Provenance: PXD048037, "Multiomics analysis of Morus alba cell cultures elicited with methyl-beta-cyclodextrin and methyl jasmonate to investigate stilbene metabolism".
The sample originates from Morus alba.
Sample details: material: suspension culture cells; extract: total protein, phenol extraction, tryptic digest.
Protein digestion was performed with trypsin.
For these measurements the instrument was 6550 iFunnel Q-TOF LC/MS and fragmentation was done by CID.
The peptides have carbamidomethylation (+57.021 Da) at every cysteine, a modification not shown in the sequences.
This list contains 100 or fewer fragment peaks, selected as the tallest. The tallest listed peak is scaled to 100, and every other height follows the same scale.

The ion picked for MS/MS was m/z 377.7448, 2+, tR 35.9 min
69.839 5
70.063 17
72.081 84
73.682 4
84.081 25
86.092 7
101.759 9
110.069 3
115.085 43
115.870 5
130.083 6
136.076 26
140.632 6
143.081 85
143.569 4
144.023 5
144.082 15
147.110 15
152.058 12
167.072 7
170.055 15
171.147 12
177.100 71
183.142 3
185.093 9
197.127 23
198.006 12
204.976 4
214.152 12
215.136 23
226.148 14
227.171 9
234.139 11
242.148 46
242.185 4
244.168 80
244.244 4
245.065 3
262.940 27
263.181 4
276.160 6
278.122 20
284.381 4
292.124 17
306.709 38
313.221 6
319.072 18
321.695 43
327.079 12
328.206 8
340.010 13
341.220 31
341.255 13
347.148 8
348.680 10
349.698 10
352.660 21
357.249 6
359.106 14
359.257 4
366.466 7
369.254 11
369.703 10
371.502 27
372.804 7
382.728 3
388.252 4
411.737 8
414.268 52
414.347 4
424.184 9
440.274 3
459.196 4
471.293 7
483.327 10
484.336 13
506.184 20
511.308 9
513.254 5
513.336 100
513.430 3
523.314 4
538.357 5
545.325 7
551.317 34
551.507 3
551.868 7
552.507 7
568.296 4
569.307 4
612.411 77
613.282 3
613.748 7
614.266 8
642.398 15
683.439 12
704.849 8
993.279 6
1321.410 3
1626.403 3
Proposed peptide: [Carbamyl]-VVVVAPK, probability 80%
Annotation: [(70.063, "imm P"), (72.081, "imm V"), (84.081, "imm K-NH3"), (115.085, "a1"), (143.081, "b1"), (144.082, "b1 iso1"), (214.152, "a2"), (242.148, "b2"), (244.168, "y2"), (306.709, "y6^2"), (313.221, "a3"), (341.220, "b3"), (414.268, "y4"), (513.336, "y5"), (612.411, "y6")]